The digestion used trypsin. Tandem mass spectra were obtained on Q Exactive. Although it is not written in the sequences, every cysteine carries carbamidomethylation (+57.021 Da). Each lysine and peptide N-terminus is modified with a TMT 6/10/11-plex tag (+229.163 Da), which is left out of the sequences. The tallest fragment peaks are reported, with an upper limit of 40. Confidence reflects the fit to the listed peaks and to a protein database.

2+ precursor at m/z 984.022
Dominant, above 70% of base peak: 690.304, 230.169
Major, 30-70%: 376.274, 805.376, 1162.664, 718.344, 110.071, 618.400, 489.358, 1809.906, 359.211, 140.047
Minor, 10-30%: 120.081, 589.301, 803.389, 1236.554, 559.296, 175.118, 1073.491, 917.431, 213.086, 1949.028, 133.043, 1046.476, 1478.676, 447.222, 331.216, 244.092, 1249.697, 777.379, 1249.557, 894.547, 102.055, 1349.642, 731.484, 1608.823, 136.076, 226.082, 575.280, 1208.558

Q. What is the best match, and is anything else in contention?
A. ETEESPGNYIELK - very strong

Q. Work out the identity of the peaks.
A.
imm. E	102.06
imm. Y	136.08
whole tag	230.17
a1	331.22
b1	359.21
y1	376.27
y2	489.36
b3	589.30
y3	618.40
b4	718.34
y4	731.48
a5	777.38
b5	805.38
y5	894.55
b8	1073.49
y8	1162.66
a9	1208.56
b9	1236.55
y9	1249.70
b10	1349.64
b11	1478.68
y12	1608.82